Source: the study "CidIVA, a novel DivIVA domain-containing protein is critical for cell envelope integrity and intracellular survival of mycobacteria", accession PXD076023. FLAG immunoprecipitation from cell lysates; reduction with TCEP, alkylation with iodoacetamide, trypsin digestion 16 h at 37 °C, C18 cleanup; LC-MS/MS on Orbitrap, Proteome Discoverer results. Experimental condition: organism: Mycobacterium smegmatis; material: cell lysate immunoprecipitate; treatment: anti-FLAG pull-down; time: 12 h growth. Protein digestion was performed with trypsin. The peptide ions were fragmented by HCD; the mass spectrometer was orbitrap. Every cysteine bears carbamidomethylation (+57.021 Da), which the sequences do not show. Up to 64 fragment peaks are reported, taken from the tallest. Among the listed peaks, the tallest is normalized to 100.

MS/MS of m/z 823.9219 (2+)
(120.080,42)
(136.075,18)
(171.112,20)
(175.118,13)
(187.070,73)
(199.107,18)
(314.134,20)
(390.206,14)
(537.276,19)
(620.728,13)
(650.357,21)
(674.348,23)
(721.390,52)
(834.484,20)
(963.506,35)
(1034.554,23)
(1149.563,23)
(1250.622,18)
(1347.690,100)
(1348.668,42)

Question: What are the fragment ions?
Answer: {"immonium F": 120.080, "internal PT-CO": 171.112, "y1": 175.118, "b2": 187.070, "internal PT": 199.107, "internal PTD": 314.134, "y3": 390.206, "y4": 537.276, "y5": 650.357, "y12^2": 674.348, "y6": 721.390, "y7": 834.484, "y8": 963.506, "y9": 1034.554, "y10": 1149.563, "y11": 1250.622, "y12": 1347.690}

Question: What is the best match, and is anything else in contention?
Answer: GELPTDAELALFSQR, 99%